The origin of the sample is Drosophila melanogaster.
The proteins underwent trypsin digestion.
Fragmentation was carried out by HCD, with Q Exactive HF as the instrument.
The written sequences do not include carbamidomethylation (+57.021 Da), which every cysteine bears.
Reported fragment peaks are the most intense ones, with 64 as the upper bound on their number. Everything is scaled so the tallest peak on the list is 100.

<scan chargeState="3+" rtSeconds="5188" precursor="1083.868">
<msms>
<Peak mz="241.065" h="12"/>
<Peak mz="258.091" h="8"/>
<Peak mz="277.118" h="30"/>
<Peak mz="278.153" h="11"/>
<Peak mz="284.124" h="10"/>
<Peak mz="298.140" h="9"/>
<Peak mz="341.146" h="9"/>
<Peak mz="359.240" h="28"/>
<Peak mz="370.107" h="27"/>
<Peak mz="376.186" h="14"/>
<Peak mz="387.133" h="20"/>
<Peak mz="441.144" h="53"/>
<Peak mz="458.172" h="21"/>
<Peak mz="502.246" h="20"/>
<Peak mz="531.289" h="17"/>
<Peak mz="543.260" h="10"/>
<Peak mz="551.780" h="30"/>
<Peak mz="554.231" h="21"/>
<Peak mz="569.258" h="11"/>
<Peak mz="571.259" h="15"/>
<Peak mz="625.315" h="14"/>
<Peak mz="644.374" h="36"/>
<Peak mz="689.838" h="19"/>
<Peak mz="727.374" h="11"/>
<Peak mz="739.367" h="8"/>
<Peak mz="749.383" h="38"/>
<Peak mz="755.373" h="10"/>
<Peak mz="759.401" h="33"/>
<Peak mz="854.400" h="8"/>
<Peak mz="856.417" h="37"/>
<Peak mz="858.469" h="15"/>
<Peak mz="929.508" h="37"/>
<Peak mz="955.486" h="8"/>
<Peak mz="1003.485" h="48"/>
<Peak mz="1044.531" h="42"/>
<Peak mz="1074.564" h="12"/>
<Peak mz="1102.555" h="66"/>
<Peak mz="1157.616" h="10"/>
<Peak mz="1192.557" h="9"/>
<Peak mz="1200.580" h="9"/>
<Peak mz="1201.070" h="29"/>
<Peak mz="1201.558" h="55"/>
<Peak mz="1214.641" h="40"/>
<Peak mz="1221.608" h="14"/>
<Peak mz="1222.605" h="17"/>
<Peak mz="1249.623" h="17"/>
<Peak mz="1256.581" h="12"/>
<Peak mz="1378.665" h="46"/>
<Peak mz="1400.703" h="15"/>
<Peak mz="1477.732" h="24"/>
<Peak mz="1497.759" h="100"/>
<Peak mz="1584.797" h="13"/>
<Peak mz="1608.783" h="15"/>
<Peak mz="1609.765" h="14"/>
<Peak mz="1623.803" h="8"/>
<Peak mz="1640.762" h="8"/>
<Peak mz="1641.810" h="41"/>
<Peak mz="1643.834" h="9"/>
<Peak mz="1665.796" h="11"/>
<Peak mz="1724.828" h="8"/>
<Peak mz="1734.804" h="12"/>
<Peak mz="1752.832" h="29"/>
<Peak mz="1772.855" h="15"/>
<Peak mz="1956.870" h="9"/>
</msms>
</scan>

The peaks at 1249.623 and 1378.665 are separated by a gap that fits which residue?
Measured gap 129.042 versus residue mass 129.043: a match to glutamate (E).

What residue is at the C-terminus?
Arginine (R)

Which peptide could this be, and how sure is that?
REVENVEFVFEVMGSPGEGIDAVDLGDALR
Estimated probability: 99%
Other contenders: n/a

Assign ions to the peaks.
{"internal-EF": 277.118, "internal-PGE": 284.124, "internal-PGEG": 341.146, "y3": 359.240, "internal-VEF": 376.186, "b8(2+)": 502.246, "y5": 531.289, "b9(2+)": 551.780, "internal-PGEGID": 569.258, "b10(2+)": 625.315, "y6": 644.374, "b11(2+)": 689.838, "b6": 727.374, "b12(2+)": 739.367, "y15(2+)": 749.383, "y7": 759.401, "b7": 856.417, "y8": 858.469, "y9": 929.508, "b8": 1003.485, "y10": 1044.531, "a9": 1074.564, "b9": 1102.555, "y11": 1157.616, "y12": 1214.641, "b10": 1249.623, "b11": 1378.665, "y14": 1400.703, "b12": 1477.732, "y15": 1497.759, "y16": 1584.797, "b13": 1608.783, "y17-H2O": 1623.803, "y17": 1641.810, "b14": 1665.796, "a15": 1724.828, "b15-H2O": 1734.804, "b15": 1752.832, "y18": 1772.855}

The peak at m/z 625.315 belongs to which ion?
mz=625.315; ion=b10(2+); description=the first 10 residues (REVENVEFVF), charge 2+